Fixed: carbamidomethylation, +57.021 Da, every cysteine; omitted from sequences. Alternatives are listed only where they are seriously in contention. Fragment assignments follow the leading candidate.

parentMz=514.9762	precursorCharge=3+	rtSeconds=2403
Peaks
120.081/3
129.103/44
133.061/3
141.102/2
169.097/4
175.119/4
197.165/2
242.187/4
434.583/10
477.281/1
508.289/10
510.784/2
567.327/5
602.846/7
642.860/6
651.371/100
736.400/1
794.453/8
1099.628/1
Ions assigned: y11²⁺ at 651.37, y11³⁺ at 434.58, y4 at 508.29, y10²⁺ at 602.85, y11-NH3²⁺ at 642.86, y9²⁺ at 567.33, b2 at 242.19, y1 at 175.12, int. PA at 169.10, imm F at 120.08, y8²⁺ at 510.78, int. PA-CO at 141.10, y6 at 736.40, y12³⁺ at 477.28
Rank 1: LKPALQRLDFSVR, probability 0.99
Modified residues: none
Chemical formula: C70H119N21O18
Mass error: +1.7 ppm
Intensity explained: 73%
Backbone bonds with an ion: 8 of 12
Protein match: Reticulophagy regulator 3 (RETREG3, Q86VR2)
Residues: 219-231
Observed mass: 1541.907 Da

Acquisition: Sample: Homo sapiens. Peptides were generated by digestion with trypsin. Acquired with HCD fragmentation.